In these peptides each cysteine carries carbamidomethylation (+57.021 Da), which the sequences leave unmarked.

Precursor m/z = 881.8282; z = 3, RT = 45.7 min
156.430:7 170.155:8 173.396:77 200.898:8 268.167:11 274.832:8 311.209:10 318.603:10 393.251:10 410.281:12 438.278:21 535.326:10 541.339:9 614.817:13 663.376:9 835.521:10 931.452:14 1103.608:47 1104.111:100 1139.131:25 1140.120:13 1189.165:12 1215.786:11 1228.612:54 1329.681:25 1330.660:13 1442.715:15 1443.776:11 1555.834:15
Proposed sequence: GPIVAPQLQAIILTPLSPHM(ox)LFDR
Chance of being right: 90%
Modifications: oxidation on M20 | Theoretical neutral mass: 2642.4618 Da | Precursor error: +0.4 ppm | Explained intensity: 61% | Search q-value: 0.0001 | Protein's organism: Ferrimicrobium acidiphilum | Neutral mass: 2642.463 Da | Residues the ladder does not order: G1-I3, L8-I11, P15-S17, P18-R24
Fragment matches:
* 268.167 = b3
* 410.281 = a5
* 438.278 = b5
* 535.326 = b6
* 614.817 = y10(2+)
* 663.376 = b7
* 931.452 = y7
* 1103.608 = y19(2+)
* 1104.111 = y19(2+)+i
* 1139.131 = y20(2+)
* 1228.612 = y10
* 1329.681 = y11
* 1555.834 = y13

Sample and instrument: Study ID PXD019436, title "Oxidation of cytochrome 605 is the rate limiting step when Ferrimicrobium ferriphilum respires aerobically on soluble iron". Species sampled: Ferrimicrobium acidiphilum DSM 19497. Experimental condition: run type: fraction series; strain: DSM 19497; material: cells; fraction: basic reverse phase fraction 08. Proteins were cut into peptides with trypsin. Mass spectrometer: Orbitrap Fusion. Fragmentation method: HCD.